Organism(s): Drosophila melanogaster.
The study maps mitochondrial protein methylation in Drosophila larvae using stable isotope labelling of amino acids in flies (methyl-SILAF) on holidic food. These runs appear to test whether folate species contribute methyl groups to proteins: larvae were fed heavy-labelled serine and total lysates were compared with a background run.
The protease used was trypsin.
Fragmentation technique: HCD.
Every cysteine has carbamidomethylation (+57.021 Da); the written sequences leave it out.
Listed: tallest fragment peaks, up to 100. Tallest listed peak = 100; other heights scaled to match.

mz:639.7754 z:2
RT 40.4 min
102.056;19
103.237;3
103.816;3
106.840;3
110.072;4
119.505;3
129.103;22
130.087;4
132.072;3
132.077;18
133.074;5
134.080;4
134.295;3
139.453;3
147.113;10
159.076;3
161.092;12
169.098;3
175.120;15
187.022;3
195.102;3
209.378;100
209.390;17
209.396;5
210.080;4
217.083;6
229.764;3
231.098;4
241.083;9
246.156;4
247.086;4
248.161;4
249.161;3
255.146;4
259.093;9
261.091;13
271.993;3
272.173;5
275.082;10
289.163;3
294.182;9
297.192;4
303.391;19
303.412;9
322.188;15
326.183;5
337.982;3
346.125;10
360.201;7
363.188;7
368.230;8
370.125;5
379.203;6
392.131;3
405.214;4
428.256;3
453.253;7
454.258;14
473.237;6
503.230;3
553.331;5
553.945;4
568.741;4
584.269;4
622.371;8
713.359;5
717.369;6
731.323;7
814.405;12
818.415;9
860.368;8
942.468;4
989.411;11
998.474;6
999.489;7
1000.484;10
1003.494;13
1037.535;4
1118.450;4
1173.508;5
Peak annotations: 161.092 y2; 159.076 b2; 473.237 b5; 731.323 b7; 860.368 b8; 989.411 b9; 1118.450 b10; 326.183 b4-H2O; 584.269 b6-H2O; 102.056 imm E
Ranked matches:
#1 TGKGEEEEEEAA, probability 0.85
#2 something unlisted, probability 0.15
PTMs: none | Elemental formula: C50H79N13O26 | Share of listed intensity explained: 12% | Cleavages seen: 6 of 11 | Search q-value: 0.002